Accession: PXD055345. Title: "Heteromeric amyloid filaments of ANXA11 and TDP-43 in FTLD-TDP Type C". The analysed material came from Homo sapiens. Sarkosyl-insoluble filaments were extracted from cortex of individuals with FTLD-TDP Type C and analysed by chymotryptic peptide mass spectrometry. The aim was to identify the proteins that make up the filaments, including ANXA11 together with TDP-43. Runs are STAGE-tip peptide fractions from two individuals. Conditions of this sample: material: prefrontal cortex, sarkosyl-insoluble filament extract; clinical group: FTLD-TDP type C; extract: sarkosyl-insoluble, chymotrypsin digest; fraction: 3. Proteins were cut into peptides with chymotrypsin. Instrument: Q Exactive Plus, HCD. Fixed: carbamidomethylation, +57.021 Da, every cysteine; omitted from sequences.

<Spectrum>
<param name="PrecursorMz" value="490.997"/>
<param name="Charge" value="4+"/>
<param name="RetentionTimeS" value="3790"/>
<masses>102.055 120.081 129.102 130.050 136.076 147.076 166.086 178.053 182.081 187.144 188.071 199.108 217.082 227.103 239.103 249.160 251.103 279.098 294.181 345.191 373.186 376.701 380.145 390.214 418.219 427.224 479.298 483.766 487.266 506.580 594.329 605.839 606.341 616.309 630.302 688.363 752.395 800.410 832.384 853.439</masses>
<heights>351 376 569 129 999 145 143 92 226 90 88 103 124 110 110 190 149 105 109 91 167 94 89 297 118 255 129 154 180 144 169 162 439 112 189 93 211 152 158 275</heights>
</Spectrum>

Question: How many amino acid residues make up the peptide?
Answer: Residue count: 17.

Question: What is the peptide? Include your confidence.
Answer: KFNPETDYLTGTDGKKF [0.99]

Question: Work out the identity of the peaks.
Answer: 102.055 [immonium E], 120.081 [immonium F], 136.076 [immonium Y], 166.086 [y1], 199.108 [internal PE-28], 217.082 [internal TD], 227.103 [internal PE], 251.103 [internal DY-28], 279.098 [internal DY], 294.181 [y2], 373.186 [b3-17], 376.701 [y7^2], 380.145 [internal TDY], 390.214 [b3], 418.219 [y8-18^2], 427.224 [y8^2], 479.298 [y4], 483.766 [y9^2], 487.266 [b4], 594.329 [y5], 616.309 [b5], 752.395 [y7], 832.384 [b7], 853.439 [y8]